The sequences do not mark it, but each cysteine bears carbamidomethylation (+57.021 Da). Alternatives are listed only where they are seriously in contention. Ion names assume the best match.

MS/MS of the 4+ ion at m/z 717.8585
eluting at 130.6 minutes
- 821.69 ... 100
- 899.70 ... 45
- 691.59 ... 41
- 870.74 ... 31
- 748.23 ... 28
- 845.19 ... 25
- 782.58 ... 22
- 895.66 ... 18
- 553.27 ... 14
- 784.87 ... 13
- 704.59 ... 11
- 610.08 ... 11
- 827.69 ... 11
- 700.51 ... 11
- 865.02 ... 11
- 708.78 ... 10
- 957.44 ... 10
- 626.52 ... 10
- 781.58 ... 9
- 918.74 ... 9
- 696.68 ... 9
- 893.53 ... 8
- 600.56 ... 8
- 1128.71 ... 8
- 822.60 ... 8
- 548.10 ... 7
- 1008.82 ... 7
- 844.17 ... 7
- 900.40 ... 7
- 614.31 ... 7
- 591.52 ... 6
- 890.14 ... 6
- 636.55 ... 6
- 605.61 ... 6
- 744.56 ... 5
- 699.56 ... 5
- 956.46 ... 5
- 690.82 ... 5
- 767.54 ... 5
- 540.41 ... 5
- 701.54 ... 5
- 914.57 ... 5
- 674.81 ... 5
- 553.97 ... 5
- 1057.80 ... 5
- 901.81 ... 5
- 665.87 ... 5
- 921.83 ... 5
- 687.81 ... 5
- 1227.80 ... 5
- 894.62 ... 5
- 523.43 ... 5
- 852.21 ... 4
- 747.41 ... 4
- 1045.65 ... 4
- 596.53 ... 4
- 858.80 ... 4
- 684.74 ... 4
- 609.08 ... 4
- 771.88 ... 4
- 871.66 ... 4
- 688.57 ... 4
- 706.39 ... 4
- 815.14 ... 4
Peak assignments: 781.58: y7, 610.08: y11^2, 691.59: y12^2, 748.23: y13^2, 821.69: y14^2, 957.44: y17^2, 827.69: y22^3, 918.74: y25^3, 956.46: b9, 687.81: b13^2, 696.68: b19^3, 553.27: y5-H2O or y10^2, 870.74: y23^3 or y15^2, 899.70: y16^2 or y24^3
Best hit: DGSEETHEADGVFIYIGMK[+8.0142]PLTAPFK[+8.0142] (secure)
Elemental formula: C117[13C]12H194N26[15N]4O41S
Theoretical neutral mass: 2867.4022 Da
Bond coverage: 8 of 25
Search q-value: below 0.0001
From protein: Thioredoxin reductase (trxB, P66010)
Protein positions: 223-248
Protein's organism: Staphylococcus aureus
Measured neutral mass: 2867.405 Da
Order not shown by the fragments: G2-E4, E5-A9, D10-V12, I16-K19, P20-K26

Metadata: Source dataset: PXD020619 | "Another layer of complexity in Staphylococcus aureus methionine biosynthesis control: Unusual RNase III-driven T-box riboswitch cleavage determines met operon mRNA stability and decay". Biological source: Staphylococcus aureus subsp. aureus str. Newman. The protease used was trypsin. MS2 fragmentation method: CID. MS2 resolution: low (0.5 m/z tolerance).